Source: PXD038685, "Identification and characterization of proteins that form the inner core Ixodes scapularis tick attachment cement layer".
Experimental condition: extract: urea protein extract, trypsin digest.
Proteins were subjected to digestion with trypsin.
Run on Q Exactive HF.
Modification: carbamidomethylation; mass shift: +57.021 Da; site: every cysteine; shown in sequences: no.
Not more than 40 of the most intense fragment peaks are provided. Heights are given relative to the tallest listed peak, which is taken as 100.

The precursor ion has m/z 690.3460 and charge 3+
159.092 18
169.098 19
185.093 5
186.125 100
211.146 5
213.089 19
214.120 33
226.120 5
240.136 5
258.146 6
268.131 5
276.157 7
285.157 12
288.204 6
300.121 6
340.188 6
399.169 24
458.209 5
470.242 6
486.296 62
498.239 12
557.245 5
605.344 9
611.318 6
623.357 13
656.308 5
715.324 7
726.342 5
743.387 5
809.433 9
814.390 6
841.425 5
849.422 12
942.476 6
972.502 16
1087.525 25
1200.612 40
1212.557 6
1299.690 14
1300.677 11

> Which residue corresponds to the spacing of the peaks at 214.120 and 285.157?
Observed 71.037, residue mass 71.037, matched to alanine (A).

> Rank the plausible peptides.
1. NVASPDWVLDYWHPLEK, 99%

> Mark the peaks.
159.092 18 imm(W)
169.098 19 unknown
185.093 5 internal-SP
186.125 100 a2+
211.146 5 internal-PL
213.089 19 internal-PD
214.120 33 b2+
226.120 5 unknown
240.136 5 unknown
258.146 6 y2-H2O+
268.131 5 b3-NH3+
276.157 7 y2+
285.157 12 b3+
288.204 6 unknown
300.121 6 internal-SPD
340.188 6 internal-PLE
399.169 24 internal-PDW
458.209 5 unknown
470.242 6 unknown
486.296 62 y4+
498.239 12 internal-PDWV
557.245 5 unknown
605.344 9 y5-H2O+
611.318 6 internal-PDWVL
623.357 13 y5+
656.308 5 unknown
715.324 7 unknown
726.342 5 unknown
743.387 5 y11++
809.433 9 y6+
814.390 6 unknown
841.425 5 unknown
849.422 12 y13++
942.476 6 unknown
972.502 16 y7+
1087.525 25 y8+
1200.612 40 y9+
1212.557 6 unknown
1299.690 14 y10+
1300.677 11 unknown

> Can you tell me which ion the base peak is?
m/z 186.125 corresponds to a2+, i.e. the first 2 residues (NV), charge 1+, minus CO.

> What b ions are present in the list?
b2 and b3.

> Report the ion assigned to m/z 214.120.
The peak at m/z 214.120 is assigned to b2+, which represents the first 2 residues (NV), charge 1+.